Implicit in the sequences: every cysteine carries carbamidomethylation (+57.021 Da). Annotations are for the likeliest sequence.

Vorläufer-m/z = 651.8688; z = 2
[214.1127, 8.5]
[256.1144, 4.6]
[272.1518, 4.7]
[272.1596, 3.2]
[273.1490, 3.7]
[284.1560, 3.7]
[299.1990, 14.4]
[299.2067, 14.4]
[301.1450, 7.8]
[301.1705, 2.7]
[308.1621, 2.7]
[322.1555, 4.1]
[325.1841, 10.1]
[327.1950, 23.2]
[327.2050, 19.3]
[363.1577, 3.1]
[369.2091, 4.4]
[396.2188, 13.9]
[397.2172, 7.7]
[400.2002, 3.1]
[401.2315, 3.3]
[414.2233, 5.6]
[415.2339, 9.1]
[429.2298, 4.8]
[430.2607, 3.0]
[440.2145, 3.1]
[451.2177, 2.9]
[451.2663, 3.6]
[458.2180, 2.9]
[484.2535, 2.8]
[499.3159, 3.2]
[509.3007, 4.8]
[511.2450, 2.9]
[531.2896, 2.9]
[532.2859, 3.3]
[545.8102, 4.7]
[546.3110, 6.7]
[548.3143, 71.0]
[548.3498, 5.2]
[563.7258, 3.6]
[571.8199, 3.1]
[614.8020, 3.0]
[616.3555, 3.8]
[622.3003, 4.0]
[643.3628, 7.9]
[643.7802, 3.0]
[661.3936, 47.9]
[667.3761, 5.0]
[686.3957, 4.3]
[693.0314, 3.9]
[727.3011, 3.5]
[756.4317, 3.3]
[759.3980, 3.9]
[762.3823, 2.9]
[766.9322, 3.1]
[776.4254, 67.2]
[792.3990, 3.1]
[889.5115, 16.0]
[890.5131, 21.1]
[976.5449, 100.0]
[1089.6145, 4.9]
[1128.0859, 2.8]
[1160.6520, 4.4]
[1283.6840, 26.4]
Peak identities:
| m/z | ion |
|---|---|
| 451.2663 | y3 |
| 548.3143 | y4 |
| 661.3936 | y5 |
| 776.4254 | y6 |
| 889.5115 | y7 |
| 976.5449 | y8 |
| 1089.6145 | y9 |
| 1160.6520 | y10 |
| 616.3555 | y11^2+ |
| 327.2050 | b4 |
| 531.2896 | y4-NH3 |
| 759.3980 | y6-NH3 |
| 396.2188 | b5-H2O |
| 509.3007 | b6-H2O |
| 299.2067 | a4 |
| 643.3628 | parent-NH3^2+ |
| 272.1596 | AIS internal |
| 429.2298 | ISLD internal |
Top hit: AAAISLDIPLYR - near certain, 99%
PTMs: none
Monoisotopic mass: 1301.7343 Da
Error: -8.7 ppm
Matched intensity: 60%
Bond coverage: 9 of 11
Observed mass: 1301.723 Da
Residues the ladder does not order: L10-R12

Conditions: Proteolysis: trypsin.